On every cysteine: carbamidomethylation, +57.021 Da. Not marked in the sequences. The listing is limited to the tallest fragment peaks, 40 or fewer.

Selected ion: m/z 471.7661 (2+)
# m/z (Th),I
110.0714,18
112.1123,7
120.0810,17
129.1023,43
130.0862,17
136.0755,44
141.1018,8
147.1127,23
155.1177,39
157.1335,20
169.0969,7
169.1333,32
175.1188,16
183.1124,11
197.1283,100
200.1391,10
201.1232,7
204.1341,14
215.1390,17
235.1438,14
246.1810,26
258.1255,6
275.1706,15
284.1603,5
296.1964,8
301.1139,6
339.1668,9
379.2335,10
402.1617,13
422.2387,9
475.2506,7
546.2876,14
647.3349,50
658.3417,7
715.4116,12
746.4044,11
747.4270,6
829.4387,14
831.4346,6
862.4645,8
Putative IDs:
- [+26.0157]-LGVTANDVK	low
Precursor neutral mass: 941.518 Da
Ions assigned: 112.1123: a(1), 129.1023: y(1)-18, 130.0862: y(1)-17, 147.1127: y(1), 169.1333: a(2), 183.1124: int. VT-18, 197.1283: b(2), 201.1232: int. VT, 246.1810: y(2), 296.1964: b(3), 301.1139: int. AND, 379.2335: b(4)-18, 402.1617: int. TAND, 475.2506: y(4), 546.2876: y(5), 647.3349: y(6), 746.4044: y(7)

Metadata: This one is from Homo sapiens. Sample conditions: strain: LN308 glioblastoma cell line; material: conditioned medium (secretome); medium: serum-free DMEM; extract: ethanol-precipitated proteins, tryptic digest. Peptides were generated by digestion with trypsin. These are HCD spectra acquired on Q Exactive.